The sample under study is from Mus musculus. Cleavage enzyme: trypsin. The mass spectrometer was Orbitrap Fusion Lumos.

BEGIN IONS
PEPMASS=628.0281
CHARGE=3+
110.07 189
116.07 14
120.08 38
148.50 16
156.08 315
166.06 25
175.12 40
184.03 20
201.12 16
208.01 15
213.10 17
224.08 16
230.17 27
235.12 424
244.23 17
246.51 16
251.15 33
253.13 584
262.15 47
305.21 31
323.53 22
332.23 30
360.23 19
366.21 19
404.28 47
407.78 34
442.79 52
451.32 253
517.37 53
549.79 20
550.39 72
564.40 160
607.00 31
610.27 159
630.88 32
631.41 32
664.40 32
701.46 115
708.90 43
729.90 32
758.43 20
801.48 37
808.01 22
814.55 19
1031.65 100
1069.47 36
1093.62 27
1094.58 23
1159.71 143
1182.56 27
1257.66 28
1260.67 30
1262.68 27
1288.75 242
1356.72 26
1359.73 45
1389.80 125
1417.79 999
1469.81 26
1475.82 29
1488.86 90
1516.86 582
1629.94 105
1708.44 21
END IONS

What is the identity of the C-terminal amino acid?
H, that is, histidine.

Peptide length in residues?
It contains 10 residues.

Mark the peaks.
156.08,y1
253.13,y2
366.21,y3
442.79,b2^2+
1031.65,b3
1159.71,b4
1288.75,b5
1417.79,b6
1516.86,b7
1629.94,b8
235.12,y2-H2O
1389.80,a6
1488.86,a7
110.07,imm. H
120.08,imm. F
305.21,intact tag

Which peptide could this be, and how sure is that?
[+304.2071]-K[+304.2071]FFQEEVIPH
Reliability: 99%

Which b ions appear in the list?
b2, b3, b4, b5, b6, b7 and b8.

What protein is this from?
Long-chain specific acyl-CoA dehydrogenase, mitochondrial (Acadl, P51174), residues 66 to 75.